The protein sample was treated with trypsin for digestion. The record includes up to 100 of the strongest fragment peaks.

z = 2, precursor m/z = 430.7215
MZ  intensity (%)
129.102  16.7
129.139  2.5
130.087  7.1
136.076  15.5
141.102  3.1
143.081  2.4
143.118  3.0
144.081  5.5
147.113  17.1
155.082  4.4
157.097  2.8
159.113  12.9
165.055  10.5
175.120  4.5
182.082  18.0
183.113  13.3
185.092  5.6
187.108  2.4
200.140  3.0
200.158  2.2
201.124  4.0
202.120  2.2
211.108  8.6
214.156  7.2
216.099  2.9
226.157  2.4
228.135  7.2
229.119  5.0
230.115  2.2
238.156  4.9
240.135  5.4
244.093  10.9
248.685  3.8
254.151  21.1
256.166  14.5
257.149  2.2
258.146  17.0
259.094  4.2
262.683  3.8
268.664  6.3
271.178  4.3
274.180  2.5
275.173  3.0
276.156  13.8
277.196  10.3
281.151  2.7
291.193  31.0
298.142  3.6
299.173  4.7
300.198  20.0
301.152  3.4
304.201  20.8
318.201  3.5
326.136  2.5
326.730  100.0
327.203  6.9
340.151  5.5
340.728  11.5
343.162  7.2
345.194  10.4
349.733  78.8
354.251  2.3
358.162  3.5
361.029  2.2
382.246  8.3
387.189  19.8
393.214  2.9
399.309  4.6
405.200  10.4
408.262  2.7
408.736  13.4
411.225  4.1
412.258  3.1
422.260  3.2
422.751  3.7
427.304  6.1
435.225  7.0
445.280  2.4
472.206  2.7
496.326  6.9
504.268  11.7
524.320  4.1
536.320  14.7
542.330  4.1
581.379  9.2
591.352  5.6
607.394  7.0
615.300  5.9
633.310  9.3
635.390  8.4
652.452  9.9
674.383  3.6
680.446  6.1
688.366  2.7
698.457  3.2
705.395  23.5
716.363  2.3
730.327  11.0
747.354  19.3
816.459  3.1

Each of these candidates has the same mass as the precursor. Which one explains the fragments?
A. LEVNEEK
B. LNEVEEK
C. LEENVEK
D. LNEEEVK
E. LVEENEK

B fits best. The counts of b and y ions that match are 4 for A, 7 for B, 3 for C, 5 for D and 3 for E.

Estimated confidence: 0.99
Ions assigned: 147.113 = y1 | 276.156 = y2 | 405.200 = y3 | 504.268 = y4 | 633.310 = y5 | 747.354 = y6 | 228.135 = b2 | 129.102 = y1-H2O | 130.087 = y1-NH3 | 258.146 = y2-H2O | 387.189 = y3-H2O | 615.300 = y5-H2O | 730.327 = y6-NH3 | 211.108 = b2-NH3 | 340.151 = b3-NH3 | 200.140 = a2